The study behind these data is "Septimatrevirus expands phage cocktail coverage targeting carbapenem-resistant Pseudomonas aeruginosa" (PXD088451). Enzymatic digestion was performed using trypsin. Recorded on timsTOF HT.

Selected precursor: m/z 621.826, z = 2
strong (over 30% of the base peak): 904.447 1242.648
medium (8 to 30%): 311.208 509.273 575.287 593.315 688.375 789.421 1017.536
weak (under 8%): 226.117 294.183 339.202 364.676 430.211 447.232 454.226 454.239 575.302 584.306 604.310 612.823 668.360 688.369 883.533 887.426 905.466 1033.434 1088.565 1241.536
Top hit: GPAIDTIQNTGR [99%]
Modifications: none | Calculated mass: 1241.6364 Da | Matched intensity: 90% | Bond coverage: 8 of 11 | From protein: Uncharacterized protein (A0A6M4B9V7)
Peak annotations: b3 (226.117) | a4 (311.208) | b4 (339.202) | y4-NH3 (430.211) | y4 (447.232) | b5 (454.226) | y9++ (509.273) | y5 (575.287) | y11-H2O++ (584.306) | y11++ (593.315) | precursor-H2O++ (612.823) | b7 (668.360) | y6 (688.375) | y7 (789.421) | y8-NH3 (887.426) | y8 (904.447) | y9 (1017.536) | y10 (1088.565) | precursor (1242.648)